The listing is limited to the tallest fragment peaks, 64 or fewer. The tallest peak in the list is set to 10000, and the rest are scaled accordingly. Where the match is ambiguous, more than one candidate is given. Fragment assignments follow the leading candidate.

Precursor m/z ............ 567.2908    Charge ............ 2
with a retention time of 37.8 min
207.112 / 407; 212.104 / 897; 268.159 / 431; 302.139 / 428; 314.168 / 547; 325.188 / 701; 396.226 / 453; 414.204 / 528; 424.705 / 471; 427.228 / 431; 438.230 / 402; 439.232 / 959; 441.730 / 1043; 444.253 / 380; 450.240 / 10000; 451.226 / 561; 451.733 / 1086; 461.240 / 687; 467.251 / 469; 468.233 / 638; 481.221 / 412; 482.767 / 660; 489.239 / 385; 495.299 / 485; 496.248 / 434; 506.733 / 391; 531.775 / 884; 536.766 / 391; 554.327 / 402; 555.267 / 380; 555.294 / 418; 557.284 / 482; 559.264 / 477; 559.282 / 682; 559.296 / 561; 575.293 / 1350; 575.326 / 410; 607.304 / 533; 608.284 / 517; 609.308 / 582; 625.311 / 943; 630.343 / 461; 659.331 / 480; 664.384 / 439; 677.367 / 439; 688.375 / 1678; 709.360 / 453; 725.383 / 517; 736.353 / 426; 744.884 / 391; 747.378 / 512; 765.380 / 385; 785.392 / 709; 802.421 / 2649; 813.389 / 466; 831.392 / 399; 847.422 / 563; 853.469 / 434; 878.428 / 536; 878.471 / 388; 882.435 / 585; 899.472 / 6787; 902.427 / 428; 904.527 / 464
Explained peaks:
a2: 207.11
internal PN: 212.10
internal PNL: 325.19
internal PNLN: 439.23
y7-NH3++: 441.73
y7++: 450.24
y8++: 531.78
y4-H2O: 557.28
b5: 559.28
y4: 575.29
internal PNLNW: 625.31
y5: 688.38
y6-NH3: 785.39
y6: 802.42
y7: 899.47
Best match: AYPNLNWQK
Reliability: 0.99
Modified residues: none; Formula: C53H76N14O14; Calculated monoisotopic mass: 1132.5665 Da; Precursor mass error: +0.4 ppm

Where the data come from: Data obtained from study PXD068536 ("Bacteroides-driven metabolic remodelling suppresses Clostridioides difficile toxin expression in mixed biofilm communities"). The sample material stems from Phocaeicola dorei CL02T00C15. Protease: trypsin. Data were collected on timsTOF Pro.